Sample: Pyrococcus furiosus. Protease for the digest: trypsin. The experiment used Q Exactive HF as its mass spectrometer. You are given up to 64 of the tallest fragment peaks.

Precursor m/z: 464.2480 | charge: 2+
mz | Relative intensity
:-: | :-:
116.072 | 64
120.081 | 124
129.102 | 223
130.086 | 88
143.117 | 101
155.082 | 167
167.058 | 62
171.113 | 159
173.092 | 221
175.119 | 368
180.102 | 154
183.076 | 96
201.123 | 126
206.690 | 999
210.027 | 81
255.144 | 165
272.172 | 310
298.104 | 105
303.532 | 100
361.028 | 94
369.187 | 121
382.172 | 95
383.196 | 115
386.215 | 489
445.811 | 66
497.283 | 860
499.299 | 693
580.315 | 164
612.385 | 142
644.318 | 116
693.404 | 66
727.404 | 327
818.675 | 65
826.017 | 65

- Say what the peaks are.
  499.299 [y4], 386.215 [y3], 175.119 [y1], 727.404 [y6], 272.172 [y2], 173.092 [a2], 255.144 [y2-17], 612.385 [y5], 369.187 [y3-17], 298.104 [b3-18], 183.076 [b2-18]

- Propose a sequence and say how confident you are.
  EADLINPR, probability 99%

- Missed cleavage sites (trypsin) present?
  Missed cleavages: none.

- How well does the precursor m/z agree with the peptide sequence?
  That is an error of -0.8 ppm, since the calculated m/z is 464.2483.